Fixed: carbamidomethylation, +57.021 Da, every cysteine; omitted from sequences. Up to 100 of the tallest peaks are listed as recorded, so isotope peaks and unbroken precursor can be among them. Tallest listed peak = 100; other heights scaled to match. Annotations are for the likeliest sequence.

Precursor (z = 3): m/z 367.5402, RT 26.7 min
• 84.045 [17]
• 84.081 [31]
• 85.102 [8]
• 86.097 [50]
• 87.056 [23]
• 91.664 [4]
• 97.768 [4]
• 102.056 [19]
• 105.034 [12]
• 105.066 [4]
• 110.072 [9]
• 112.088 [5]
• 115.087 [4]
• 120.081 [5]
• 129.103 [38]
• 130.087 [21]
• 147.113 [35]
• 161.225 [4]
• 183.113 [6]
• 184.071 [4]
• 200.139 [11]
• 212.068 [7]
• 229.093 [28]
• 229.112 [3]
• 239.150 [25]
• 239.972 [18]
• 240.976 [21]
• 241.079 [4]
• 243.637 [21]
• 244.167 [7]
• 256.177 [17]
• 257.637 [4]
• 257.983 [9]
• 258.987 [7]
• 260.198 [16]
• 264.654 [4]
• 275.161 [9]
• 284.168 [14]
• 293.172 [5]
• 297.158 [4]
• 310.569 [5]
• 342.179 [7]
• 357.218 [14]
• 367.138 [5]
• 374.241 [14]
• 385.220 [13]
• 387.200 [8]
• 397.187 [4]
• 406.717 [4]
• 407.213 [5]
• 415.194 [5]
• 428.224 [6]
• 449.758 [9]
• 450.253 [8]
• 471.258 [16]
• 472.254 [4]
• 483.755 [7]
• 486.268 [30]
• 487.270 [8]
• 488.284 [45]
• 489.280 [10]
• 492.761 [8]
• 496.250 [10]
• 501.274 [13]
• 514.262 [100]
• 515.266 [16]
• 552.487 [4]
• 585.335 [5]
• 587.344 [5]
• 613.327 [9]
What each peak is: Imm-E-H2O = 84.045, Imm-K-NH3 = 84.081, Imm-L/I = 86.097, Imm-N = 87.056, Imm-E = 102.056, Imm-R-NH3 = 112.088, b2-NH3²⁺ = 120.081, y1-H2O = 129.103, y1-NH3 = 130.087, y1 = 147.113, internal NN = 229.093, b2-NH3 = 239.150, b2 = 256.177, b4²⁺ = 257.637, y2 = 260.198, internal NNL = 342.179, y3 = 374.241, b3 = 385.220, internal REE-H2O = 397.187, internal REE = 415.194, y4-NH3 = 471.258, a4 = 486.268, a4 isotope = 487.270, y4 = 488.284, y8-NH3²⁺ = 492.761, b4-H2O = 496.250, y8²⁺ = 501.274, b4 = 514.262, b4 isotope = 515.266, a5 = 585.335, b5 = 613.327
Sequence: VREEVNNLK
Estimated confidence: 0.99
Elemental formula: C46H81N15O16
Mass error: +0.2 ppm
Explained intensity: 68%
Bond coverage: 8 of 8
Neutral mass: 1099.599 Da
Residues whose order the peaks leave open: none

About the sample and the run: This one is from Arabidopsis thaliana. The sample: material: flowers, immunoprecipitated. The proteins underwent trypsin digestion. Data were collected on Q Exactive.